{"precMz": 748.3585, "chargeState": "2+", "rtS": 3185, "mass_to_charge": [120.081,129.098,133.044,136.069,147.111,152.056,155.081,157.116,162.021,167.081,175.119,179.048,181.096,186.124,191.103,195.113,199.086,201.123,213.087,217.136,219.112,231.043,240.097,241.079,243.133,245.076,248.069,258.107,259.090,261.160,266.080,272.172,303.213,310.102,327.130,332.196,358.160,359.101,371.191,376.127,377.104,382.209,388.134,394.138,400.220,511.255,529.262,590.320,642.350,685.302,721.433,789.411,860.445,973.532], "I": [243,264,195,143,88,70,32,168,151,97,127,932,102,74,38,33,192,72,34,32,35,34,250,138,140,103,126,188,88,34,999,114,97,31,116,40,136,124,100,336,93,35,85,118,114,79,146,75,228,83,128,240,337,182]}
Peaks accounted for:
179.048	y1
266.080	y2
394.138	y3
400.220	b4
529.262	b5
642.350	b6
789.411	b7
860.445	b8
973.532	b9
248.069	y2-H2O
376.127	y3-H2O
382.209	b4-H2O
511.255	b5-H2O
186.124	int GK
219.112	int FA
240.097	int EQ-H2O
243.133	int EL
245.076	int DE
258.107	int EQ
261.160	int LF
332.196	int LFA
358.160	int DEL
371.191	int LEQ
120.081	immonium F
133.044	immonium C(cam)
Candidate sequences:
* VGKDELFALEQSC(+57.02) | 0.99
Mods: carbamidomethylation on C13 | Monoisotopic mass: 1494.7024 Da | Mass error: +0.0 ppm | Intensity explained: 65% | Protein: Fascin (FSCN1, Q16658) | Observed mass: 1494.702 Da | Cleavage: one end was not made by the enzyme | Order not shown by the fragments: V1-D4

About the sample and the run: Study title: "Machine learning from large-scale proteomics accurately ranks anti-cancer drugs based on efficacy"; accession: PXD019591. The specimen is from Homo sapiens. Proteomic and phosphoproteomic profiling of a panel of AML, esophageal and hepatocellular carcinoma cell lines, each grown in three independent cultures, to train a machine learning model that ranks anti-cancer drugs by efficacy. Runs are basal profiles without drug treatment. The sample: material: cancer cell line. enzyme=trypsin. Note that the instrument was Q Exactive Plus.